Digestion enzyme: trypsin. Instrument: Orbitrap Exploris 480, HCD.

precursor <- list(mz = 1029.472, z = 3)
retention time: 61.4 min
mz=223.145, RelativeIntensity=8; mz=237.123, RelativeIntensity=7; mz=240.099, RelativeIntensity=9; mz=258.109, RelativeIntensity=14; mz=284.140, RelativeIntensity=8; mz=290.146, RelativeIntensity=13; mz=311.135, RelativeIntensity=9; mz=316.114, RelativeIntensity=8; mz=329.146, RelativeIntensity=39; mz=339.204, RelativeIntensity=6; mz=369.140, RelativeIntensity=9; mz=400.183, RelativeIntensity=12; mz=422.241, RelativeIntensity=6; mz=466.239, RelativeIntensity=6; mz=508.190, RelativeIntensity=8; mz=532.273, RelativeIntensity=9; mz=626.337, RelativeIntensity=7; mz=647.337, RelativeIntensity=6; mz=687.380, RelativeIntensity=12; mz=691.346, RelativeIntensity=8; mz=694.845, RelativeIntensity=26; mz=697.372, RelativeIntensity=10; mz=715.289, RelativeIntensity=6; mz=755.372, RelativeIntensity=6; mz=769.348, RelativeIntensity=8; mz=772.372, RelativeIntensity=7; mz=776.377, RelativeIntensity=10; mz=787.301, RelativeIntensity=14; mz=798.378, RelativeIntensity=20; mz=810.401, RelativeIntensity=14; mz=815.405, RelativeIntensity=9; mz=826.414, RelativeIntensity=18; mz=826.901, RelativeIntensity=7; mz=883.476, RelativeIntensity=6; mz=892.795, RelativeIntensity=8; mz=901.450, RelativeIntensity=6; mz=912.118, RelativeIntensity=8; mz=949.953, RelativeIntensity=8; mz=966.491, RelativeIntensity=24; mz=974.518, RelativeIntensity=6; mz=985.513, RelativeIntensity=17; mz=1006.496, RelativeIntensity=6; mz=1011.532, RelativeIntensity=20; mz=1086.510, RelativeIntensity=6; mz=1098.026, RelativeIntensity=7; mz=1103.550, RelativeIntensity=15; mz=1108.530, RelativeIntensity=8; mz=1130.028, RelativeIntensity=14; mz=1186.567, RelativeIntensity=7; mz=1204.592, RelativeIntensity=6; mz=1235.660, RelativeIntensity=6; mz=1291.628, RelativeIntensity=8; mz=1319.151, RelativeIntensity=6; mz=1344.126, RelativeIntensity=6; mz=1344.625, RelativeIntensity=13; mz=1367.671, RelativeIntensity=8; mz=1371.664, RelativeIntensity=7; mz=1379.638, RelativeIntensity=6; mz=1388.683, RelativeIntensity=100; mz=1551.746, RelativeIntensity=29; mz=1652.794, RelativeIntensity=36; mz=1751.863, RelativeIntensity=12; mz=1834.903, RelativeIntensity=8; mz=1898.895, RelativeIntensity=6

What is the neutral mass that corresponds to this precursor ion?
Taking the proton mass 1.00728 off the m/z and then multiplying by 3 gives 3085.394 Da.

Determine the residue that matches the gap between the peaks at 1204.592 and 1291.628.
Gap of 87.036 observed, consistent with residue mass 87.032 for serine (S).

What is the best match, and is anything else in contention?
AEQAGEELSC[Carbamidomethyl]IM[Oxidation]VTYPSTHGVYEETIR
ID confidence: 0.99
Lower-ranked matches: none

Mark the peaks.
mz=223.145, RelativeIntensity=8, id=?; mz=237.123, RelativeIntensity=7, id=?; mz=240.099, RelativeIntensity=9, id=int(EQ-H2O); mz=258.109, RelativeIntensity=14, id=int(EQ); mz=284.140, RelativeIntensity=8, id=?; mz=290.146, RelativeIntensity=13, id=?; mz=311.135, RelativeIntensity=9, id=b3-H2O; mz=316.114, RelativeIntensity=8, id=int(GEE); mz=329.146, RelativeIntensity=39, id=b3; mz=339.204, RelativeIntensity=6, id=?; mz=369.140, RelativeIntensity=9, id=?; mz=400.183, RelativeIntensity=12, id=b4; mz=422.241, RelativeIntensity=6, id=?; mz=466.239, RelativeIntensity=6, id=?; mz=508.190, RelativeIntensity=8, id=int(SC[Carbamidomethyl]IM[Oxidation]); mz=532.273, RelativeIntensity=9, id=?; mz=626.337, RelativeIntensity=7, id=?; mz=647.337, RelativeIntensity=6, id=y5; mz=687.380, RelativeIntensity=12, id=?; mz=691.346, RelativeIntensity=8, id=?; mz=694.845, RelativeIntensity=26, id=y12 2+; mz=697.372, RelativeIntensity=10, id=?; mz=715.289, RelativeIntensity=6, id=b7; mz=755.372, RelativeIntensity=6, id=?; mz=769.348, RelativeIntensity=8, id=?; mz=772.372, RelativeIntensity=7, id=?; mz=776.377, RelativeIntensity=10, id=y13 2+; mz=787.301, RelativeIntensity=14, id=?; mz=798.378, RelativeIntensity=20, id=?; mz=810.401, RelativeIntensity=14, id=y6; mz=815.405, RelativeIntensity=9, id=?; mz=826.414, RelativeIntensity=18, id=?; mz=826.901, RelativeIntensity=7, id=y14 2+; mz=883.476, RelativeIntensity=6, id=?; mz=892.795, RelativeIntensity=8, id=?; mz=901.450, RelativeIntensity=6, id=?; mz=912.118, RelativeIntensity=8, id=?; mz=949.953, RelativeIntensity=8, id=y16 2+; mz=966.491, RelativeIntensity=24, id=y8; mz=974.518, RelativeIntensity=6, id=?; mz=985.513, RelativeIntensity=17, id=?; mz=1006.496, RelativeIntensity=6, id=y17 2+; mz=1011.532, RelativeIntensity=20, id=?; mz=1086.510, RelativeIntensity=6, id=y18 2+; mz=1098.026, RelativeIntensity=7, id=y19-CH4SO 2+; mz=1103.550, RelativeIntensity=15, id=y9; mz=1108.530, RelativeIntensity=8, id=?; mz=1130.028, RelativeIntensity=14, id=y19 2+; mz=1186.567, RelativeIntensity=7, id=y20 2+; mz=1204.592, RelativeIntensity=6, id=y10; mz=1235.660, RelativeIntensity=6, id=?; mz=1291.628, RelativeIntensity=8, id=y11; mz=1319.151, RelativeIntensity=6, id=?; mz=1344.126, RelativeIntensity=6, id=y23 2+; mz=1344.625, RelativeIntensity=13, id=y23 2+ iso1; mz=1367.671, RelativeIntensity=8, id=?; mz=1371.664, RelativeIntensity=7, id=y12-NH3; mz=1379.638, RelativeIntensity=6, id=y24 2+; mz=1388.683, RelativeIntensity=100, id=y12; mz=1551.746, RelativeIntensity=29, id=y13; mz=1652.794, RelativeIntensity=36, id=y14; mz=1751.863, RelativeIntensity=12, id=y15; mz=1834.903, RelativeIntensity=8, id=y16-CH4SO; mz=1898.895, RelativeIntensity=6, id=y16

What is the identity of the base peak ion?
m/z 1388.683 is identified as y12, representing the last 12 residues (PSTHGVYEETIR), charge 1+.